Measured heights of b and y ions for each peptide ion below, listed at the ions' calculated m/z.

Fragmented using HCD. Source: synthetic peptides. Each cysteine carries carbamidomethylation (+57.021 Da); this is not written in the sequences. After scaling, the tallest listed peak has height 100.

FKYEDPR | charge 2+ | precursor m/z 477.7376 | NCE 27
175.119  2 y1;
272.172  100 y2;
276.171  12 b2;
404.203  2 y6++;
439.234  3 b3;
516.241  2 y4;
679.305  20 y5;
683.304  30 b5

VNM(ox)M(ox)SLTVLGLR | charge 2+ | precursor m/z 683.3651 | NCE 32
175.119  23 y1;
214.119  30 b2;
288.203  8 y2;
345.224  70 y3;
361.154  26 b3;
458.309  65 y4;
503.292  4 y9++;
508.189  6 b4;
557.377  43 y5;
576.809  36 y10++;
595.221  2 b5;
633.831  22 y11++;
658.425  100 y6;
708.305  2 b6;
771.509  46 y7;
809.353  2 b7;
858.541  84 y8;
1005.576  32 y9;
1152.612  7 y10

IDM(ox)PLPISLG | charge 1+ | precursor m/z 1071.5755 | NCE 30
189.123  2 y2;
229.118  3 b2;
276.155  11 y3;
376.154  79 b3;
389.239  2 y4;
473.206  48 b4;
486.292  100 y5;
586.291  48 b5;
599.376  2 y6;
683.343  10 b6;
696.429  16 y7;
796.427  13 b7;
883.459  4 b8;
996.543  5 b9

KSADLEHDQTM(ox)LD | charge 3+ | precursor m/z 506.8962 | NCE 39
134.045  100 y1;
216.134  12 b2;
247.129  45 y2;
258.145  12 b5++;
287.171  8 b3;
391.196  14 b7++;
394.164  2 y3;
402.198  41 b4;
448.709  58 b8++;
495.212  11 y4;
512.738  70 b9++;
515.282  9 b5;
563.262  25 b10++;
623.271  3 y5;
636.780  3 b11++;
644.325  12 b6;
738.297  2 y6;
781.384  11 b7;
896.411  22 b8;
1024.469  3 b9

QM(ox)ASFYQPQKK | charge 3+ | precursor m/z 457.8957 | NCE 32
147.113  8 y1;
250.663  14 y4++;
275.208  21 y2;
276.101  5 b2;
347.138  2 b3;
396.224  5 y6++;
403.266  6 y3;
434.170  4 b4;
469.758  9 y7++;
500.319  100 y4;
513.274  15 y8++;
548.793  17 y9++;
581.239  12 b5;
628.378  5 y5;
744.302  2 b6;
791.441  13 y6;
938.509  3 y7;
1025.542  2 y8